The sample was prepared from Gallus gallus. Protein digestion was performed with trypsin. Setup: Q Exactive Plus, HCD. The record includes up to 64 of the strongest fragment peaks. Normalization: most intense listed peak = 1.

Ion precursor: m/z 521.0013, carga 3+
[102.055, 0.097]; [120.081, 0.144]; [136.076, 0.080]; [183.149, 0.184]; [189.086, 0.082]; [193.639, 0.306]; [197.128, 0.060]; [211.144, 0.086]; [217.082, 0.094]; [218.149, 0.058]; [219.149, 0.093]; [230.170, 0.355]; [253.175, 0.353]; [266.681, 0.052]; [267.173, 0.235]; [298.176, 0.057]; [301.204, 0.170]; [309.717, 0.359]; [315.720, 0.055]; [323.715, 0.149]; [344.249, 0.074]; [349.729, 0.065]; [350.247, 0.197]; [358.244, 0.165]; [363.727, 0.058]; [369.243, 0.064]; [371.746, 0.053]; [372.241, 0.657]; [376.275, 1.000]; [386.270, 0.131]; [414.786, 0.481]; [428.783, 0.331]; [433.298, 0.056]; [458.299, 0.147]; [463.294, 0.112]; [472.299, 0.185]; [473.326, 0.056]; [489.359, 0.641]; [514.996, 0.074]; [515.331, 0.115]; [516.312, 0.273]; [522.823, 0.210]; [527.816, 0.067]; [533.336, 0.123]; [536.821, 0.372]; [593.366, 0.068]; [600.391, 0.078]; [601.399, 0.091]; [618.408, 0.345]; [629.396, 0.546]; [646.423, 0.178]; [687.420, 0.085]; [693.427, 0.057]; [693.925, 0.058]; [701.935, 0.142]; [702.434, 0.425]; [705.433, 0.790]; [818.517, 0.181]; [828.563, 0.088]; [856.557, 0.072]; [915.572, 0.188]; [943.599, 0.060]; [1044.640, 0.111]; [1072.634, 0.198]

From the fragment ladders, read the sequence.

Since the precursor at m/z 521.0013 has charge 3+, its neutral mass is 1559.982 Da.

We read the y series from the C-terminus, starting from water plus a proton (19.018):
y1 376.275: +357.257 = K(+229.16)
y2 489.359: +113.084 = L/I
y4 705.433: +216.074 = a gap consistent with D + T, or E + S
y5 818.517: +113.084 = L/I
y6 915.572: +97.055 = P
Mass difference, last y ion to MH+: 645.42 = a stretch that the mass alone does not identify

The b ladder begins at 1.007 (a proton) and is read from the N-terminus:
b1 386.270: +385.263 = R with the terminal +229.16
b2 533.336: +147.066 = F
b3 646.423: +113.087 = L/I
b5 856.557: +210.134 = a gap consistent with L/I + P
b6 943.599: +87.042 = S
b7 1072.634: +129.035 = E
From the last b ion to the whole peptide (MH+, less water): 470.34 = a gap consistent with K(+229.16) + L/I

[TMT6plex]-RFIPLSEIK[TMT6plex] is the matched peptide, and its calculated mass is 1559.980 Da. Telling L from I takes more than these masses.

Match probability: 99%
Assigned peaks: 376.275 y1, 489.359 y2, 705.433 y4, 818.517 y5, 915.572 y6, 386.270 b1, 193.639 b1^2, 533.336 b2, 267.173 b2^2, 646.423 b3, 323.715 b3^2, 372.241 b4^2, 856.557 b5, 428.783 b5^2, 943.599 b6, 472.299 b6^2, 1072.634 b7, 536.821 b7^2, 593.366 b8^2, 600.391 y3-H2O, 687.420 y4-H2O, 516.312 b2-NH3, 629.396 b3-NH3, 363.727 b4-NH3^2, 463.294 b6-H2O^2, 527.816 b7-H2O^2, 828.563 a5, 1044.640 a7, 514.996 precursor-H2O^3, 183.149 internal IP-CO, 189.086 internal SE-CO, 211.144 internal IP, 217.082 internal SE, 298.176 internal PLS, 102.055 imm. E, 120.081 imm. F, 230.170 tag ion, 515.331 precursor-H2O^3 iso1